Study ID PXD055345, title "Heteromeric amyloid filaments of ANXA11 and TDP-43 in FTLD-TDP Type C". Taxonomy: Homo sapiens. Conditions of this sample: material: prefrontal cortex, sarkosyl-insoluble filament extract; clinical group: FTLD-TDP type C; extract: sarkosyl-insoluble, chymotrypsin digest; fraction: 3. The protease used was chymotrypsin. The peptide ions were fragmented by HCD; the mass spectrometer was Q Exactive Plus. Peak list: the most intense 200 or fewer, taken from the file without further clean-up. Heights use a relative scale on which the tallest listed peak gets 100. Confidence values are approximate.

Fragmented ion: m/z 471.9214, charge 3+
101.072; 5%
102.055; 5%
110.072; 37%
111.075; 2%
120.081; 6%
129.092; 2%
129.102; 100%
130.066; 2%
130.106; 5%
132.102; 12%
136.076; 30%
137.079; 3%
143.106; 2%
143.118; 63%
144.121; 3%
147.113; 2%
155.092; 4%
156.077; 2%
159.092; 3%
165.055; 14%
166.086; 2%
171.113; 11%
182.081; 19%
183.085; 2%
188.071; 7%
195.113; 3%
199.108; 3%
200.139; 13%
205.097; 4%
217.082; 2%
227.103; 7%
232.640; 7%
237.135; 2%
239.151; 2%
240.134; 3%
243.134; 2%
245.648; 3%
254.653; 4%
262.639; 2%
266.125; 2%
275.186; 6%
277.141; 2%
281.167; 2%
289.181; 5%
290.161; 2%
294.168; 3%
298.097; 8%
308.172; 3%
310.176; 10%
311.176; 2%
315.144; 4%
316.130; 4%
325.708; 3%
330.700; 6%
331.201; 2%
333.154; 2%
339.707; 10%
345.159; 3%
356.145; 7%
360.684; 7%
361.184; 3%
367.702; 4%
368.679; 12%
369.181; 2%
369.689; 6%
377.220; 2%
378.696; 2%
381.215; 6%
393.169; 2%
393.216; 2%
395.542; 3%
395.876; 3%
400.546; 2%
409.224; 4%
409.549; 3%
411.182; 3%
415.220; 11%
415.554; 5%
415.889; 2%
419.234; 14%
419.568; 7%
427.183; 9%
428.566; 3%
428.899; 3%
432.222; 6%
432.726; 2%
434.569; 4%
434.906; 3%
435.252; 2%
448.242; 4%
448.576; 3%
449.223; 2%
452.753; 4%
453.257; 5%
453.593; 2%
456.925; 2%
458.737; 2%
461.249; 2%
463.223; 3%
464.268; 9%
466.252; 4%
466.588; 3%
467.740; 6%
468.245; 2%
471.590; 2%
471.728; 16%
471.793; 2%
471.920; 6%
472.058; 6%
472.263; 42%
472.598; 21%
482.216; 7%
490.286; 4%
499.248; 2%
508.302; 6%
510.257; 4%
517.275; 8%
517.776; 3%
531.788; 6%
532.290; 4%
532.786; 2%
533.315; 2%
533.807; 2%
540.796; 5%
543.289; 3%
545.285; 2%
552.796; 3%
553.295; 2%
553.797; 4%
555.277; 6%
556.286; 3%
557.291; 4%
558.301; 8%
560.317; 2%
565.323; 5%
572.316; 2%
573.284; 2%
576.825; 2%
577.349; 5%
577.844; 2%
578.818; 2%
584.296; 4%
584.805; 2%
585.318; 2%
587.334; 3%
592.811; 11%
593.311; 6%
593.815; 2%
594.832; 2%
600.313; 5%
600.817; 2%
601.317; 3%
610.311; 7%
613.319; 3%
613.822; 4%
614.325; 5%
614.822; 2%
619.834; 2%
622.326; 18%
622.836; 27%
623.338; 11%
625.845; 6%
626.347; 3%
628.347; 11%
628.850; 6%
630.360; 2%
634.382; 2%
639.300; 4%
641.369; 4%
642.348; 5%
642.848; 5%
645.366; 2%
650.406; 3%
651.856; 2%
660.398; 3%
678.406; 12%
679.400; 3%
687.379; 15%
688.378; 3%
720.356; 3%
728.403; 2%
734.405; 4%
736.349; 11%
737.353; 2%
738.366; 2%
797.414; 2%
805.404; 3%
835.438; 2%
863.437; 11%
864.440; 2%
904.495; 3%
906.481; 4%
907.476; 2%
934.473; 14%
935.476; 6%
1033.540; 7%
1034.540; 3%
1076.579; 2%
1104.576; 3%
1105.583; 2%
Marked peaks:
y1 182.081
y2 310.176
y3 381.215
y4 510.257
y5 639.300
y6 736.349
y6++ 368.679
y9++ 553.797
y10++ 622.326
y10+++ 415.220
y11+++ 448.242
b2 171.113
b3 308.172
b4 464.268
b4++ 232.640
b5++ 289.181
b6 678.406
b6++ 339.707
b8 904.495
b8++ 452.753
b9 1033.540
b9++ 517.275
b10 1104.576
b10++ 552.796
y9-NH3++ 545.285
y10-H2O++ 613.319
b3-H2O 290.161
b6-H2O 660.398
b6-H2O++ 330.700
a2 143.118
a6 650.406
a10 1076.579
prec+++ 471.920
int. PEE 356.145
int. PEEA 427.183
int. HRIT 508.302
int. PEEAK 555.277
immonium E 102.055
immonium H 110.072
immonium Y 136.076
immonium H isotope 111.075
immonium Y isotope 137.079
a2 isotope 144.121
y1 isotope 183.085
y2 isotope 311.176
b6-H2O++ isotope 331.201
y6++ isotope 369.181
y10+++ isotope 415.554
y10+++ 2nd isotope 415.889
y11+++ isotope 448.576
b9++ isotope 517.776
b10++ isotope 553.295
y10-H2O++ isotope 613.822
y10-H2O++ 2nd isotope 614.325
y10-H2O++ 3rd isotope 614.822
y6 isotope 737.353
b9 isotope 1034.540
b10 isotope 1105.583
Rank 1: AVHRITPEEAKY
P(correct): 99%
Modified residues: none
Elemental formula: C63H100N18O19
Calculated mass: 1412.7412 Da
Error: +0.8 ppm
Explained intensity: 36%
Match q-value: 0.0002
Precursor neutral mass: 1412.742 Da
Order not fixed by the main ion series: none